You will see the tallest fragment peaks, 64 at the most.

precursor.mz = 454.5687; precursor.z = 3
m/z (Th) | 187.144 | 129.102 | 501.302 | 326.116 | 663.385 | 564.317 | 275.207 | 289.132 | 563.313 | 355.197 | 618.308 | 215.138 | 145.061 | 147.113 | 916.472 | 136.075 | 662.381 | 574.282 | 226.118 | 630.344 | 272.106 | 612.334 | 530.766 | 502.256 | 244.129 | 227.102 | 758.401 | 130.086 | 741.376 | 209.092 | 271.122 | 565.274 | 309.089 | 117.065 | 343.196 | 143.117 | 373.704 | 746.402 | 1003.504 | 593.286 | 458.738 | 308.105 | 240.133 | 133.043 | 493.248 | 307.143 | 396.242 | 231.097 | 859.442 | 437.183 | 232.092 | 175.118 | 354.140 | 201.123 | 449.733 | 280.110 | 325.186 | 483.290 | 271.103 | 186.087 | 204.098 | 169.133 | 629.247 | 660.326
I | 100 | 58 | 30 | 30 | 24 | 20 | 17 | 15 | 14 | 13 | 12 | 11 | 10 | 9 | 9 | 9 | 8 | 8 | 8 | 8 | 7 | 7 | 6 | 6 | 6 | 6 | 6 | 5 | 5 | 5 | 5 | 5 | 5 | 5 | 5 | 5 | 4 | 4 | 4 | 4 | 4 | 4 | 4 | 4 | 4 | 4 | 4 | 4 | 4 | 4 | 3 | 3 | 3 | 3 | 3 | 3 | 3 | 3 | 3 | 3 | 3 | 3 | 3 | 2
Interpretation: TLSGSGTQEPEKK
Probability correct: 99%
Could also be: none found
Modified residues: none
Theoretical neutral mass: 1360.6834 Da
Precursor error: +0.6 ppm
Bonds covered: 10 of 12
Protein: FYVE, RhoGEF and PH domain-containing protein 2 (FGD2, Q7Z6J4)
Residues: 93-105
Peak assignments: 187.144 -> a2, 129.102 -> y1-H2O, 501.302 -> y4, 275.207 -> y2, 355.197 -> PEK internal, 215.138 -> b2, 145.061 -> SG internal, 147.113 -> y1, 916.472 -> y8, 574.282 -> y11^2, 630.344 -> y5, 612.334 -> y5-H2O, 530.766 -> y10^2, 502.256 -> y9^2, 227.102 -> EP internal, 758.401 -> y6, 130.086 -> y1-NH3, 741.376 -> y6-NH3, 209.092 -> EP-H2O internal, 565.274 -> y11-H2O^2, 117.065 -> SG-CO internal, 1003.504 -> y9, 458.738 -> y8^2, 493.248 -> y9-H2O^2, 859.442 -> y7, 232.092 -> SGS internal, 201.123 -> LS internal, 449.733 -> y8-H2O^2, 483.290 -> y4-H2O

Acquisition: Organism: Homo sapiens. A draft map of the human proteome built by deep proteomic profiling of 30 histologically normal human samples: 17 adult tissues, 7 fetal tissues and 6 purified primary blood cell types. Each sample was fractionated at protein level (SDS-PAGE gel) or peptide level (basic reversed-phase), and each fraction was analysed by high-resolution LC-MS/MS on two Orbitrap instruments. Sample details: clinical group: histologically normal; time: adult; material: B cells; extract: basic reversed-phase peptide fractionation; method: basic reversed-phase fractionation, LTQ Orbitrap Elite; fraction: 11. Fragmentation = HCD.